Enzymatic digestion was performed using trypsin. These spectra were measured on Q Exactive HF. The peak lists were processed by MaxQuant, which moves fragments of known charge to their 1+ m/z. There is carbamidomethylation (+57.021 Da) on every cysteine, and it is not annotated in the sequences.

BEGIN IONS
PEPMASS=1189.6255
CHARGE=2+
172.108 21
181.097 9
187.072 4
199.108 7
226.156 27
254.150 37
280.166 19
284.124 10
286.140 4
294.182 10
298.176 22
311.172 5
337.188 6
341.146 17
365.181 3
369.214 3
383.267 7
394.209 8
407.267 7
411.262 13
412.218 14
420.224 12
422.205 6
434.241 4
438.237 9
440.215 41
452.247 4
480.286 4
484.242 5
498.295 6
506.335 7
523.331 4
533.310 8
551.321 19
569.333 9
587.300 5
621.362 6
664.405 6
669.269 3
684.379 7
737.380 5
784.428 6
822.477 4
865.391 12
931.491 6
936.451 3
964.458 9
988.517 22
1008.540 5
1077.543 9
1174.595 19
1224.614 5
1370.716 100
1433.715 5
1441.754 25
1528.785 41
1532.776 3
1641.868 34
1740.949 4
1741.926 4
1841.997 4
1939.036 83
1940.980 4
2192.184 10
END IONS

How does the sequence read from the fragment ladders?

The 2+ precursor at m/z 1189.6255 corresponds to a neutral mass of 2377.236 Da.

In the y series, reading runs from the C-terminus and begins at water plus a proton (19.018):
y2 294.182: +275.164 = perhaps F + K (order unknown)
y3 407.267: +113.085 = L/I
y4 506.335: +99.068 = V
y5 621.362: +115.027 = D
y6 784.428: +163.066 = Y
y7 931.491: +147.063 = F
y8 988.517: +57.026 = G
y9 1174.595: +186.078 = W
y11 1370.716: +196.121 = perhaps P + V (order unknown)
y12 1441.754: +71.038 = A
y13 1528.785: +87.031 = S
y14 1641.868: +113.083 = L/I
y15 1740.949: +99.081 = V
y16 1841.997: +101.048 = T
y17 1939.036: +97.039 = P
y? 2192.184: +253.148 = perhaps P + R (order unknown)
Taking the last y ion from MH+ leaves 186.06 = perhaps W, or A + D, or E + G (order unknown)

b ladder, starting at 1.007 for a proton, read from the N-terminus:
b? 187.072: +186.065 = perhaps W, or A + D, or E + G (order unknown)
b? 284.124: +97.052 = P
b? 341.146: +57.022 = G
b? 440.215: +99.069 = V
b? 737.380: +297.165 = a gap (residues unknown)
b? 1008.540: +271.160 = a gap (residues unknown)

Result: <gap 186.065>PGVPTVLSA<gap 196.121>WGFYDVL<gap 275.164>, incomplete where a mass is shown. Each L may be isoleucine.

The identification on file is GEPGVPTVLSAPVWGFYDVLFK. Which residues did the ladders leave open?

Gap 186.065 -> GE (186.064)
Gap 196.121 -> PV (196.121)
Gap 275.164 -> FK (275.163)
Its calculated mass is 2377.236 Da, and the precursor gives 2377.236.

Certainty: high
Labelled peaks:
| m/z | ion |
|---|---|
| 181.097 | int. PT-H2O |
| 187.072 | b2 |
| 199.108 | int. PT |
| 254.150 | int. PGV |
| 280.166 | int. VPT-H2O |
| 284.124 | b3 |
| 294.182 | y2 |
| 298.176 | int. VPT |
| 341.146 | b4 |
| 369.214 | int. LSAP |
| 407.267 | y3 |
| 411.262 | int. PTVL |
| 412.218 | a5 |
| 422.205 | b5-H2O |
| 440.215 | b5 |
| 498.295 | int. PTVLS |
| 506.335 | y4 |
| 551.321 | int. PGVPTV |
| 569.333 | int. PTVLSA |
| 587.300 | int. PVWGF |
| 621.362 | y5 |
| 737.380 | b8 |
| 784.428 | y6 |
| 931.491 | y7 |
| 988.517 | y8 |
| 1008.540 | b11 |
| 1174.595 | y9 |
| 1370.716 | y11 |
| 1441.754 | y12 |
| 1528.785 | y13 |
| 1641.868 | y14 |
| 1740.949 | y15 |
| 1841.997 | y16 |
| 1939.036 | y17 |
| 2192.184 | y20 |